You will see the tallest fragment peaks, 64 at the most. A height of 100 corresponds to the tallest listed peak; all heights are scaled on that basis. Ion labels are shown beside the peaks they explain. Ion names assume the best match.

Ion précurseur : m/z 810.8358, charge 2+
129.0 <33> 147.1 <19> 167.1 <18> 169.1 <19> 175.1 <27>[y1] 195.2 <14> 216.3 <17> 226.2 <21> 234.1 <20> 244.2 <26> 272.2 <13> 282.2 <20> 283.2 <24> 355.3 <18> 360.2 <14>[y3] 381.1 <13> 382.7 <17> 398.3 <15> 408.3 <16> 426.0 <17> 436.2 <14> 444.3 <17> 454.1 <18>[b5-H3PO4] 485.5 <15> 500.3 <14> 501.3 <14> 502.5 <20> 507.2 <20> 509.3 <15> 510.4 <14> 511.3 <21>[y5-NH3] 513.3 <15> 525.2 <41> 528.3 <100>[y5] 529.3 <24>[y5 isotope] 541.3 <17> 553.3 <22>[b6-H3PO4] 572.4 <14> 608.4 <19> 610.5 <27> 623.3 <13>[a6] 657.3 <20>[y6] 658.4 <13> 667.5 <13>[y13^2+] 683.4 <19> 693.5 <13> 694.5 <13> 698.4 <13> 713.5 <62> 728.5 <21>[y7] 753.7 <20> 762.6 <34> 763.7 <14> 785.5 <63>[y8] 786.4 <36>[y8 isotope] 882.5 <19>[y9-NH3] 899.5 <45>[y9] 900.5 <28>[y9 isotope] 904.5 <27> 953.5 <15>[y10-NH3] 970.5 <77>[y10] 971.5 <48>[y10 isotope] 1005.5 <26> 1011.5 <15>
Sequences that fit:
  GDDS[Phospho]PVANGAEPAGQR (prob. 0.99)
Mods: phosphorylation on S4
Precursor mass error: -0.4 ppm
Share of listed intensity explained: 41%
Bonds covered: 9 of 15
Organism: Mus musculus
Residues the ladder does not order: G1-D3, S4-V6, P12-A13, G14-Q15

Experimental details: The biological material was derived from Mus musculus. Tandem mass spectra were obtained on Orbitrap Fusion Lumos. Fragment masses are of low resolution, good to about 0.5 m/z.